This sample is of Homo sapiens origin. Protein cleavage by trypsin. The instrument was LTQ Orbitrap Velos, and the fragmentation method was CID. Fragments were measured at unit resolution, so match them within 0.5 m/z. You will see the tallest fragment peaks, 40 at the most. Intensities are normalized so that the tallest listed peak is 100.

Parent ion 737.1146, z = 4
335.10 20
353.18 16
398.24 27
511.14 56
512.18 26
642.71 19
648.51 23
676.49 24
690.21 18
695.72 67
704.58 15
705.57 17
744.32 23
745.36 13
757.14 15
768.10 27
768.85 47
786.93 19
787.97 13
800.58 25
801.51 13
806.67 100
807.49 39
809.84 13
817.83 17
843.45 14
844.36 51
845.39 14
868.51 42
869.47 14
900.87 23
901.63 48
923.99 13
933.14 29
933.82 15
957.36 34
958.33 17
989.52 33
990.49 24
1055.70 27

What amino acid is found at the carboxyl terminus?
Residue: lysine (K).

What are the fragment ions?
ion	m/z
y20^3	806.67
b5-H2O	511.14
y21^3	844.36
y19^3	768.85
y14^2	868.51
y8	957.36
y16^2	989.52
y15^2	933.14
y17^2	1055.70
y6 or b13^2	744.32
y11^2	648.51
y13^2	786.93
y8 13C	958.33
y7	843.45
y15-H2O^2	923.99

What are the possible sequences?
EDGNILGHK[Label:2H(4)]LEYNYNSHNVYIMADK[Label:2H(4)] (0.99)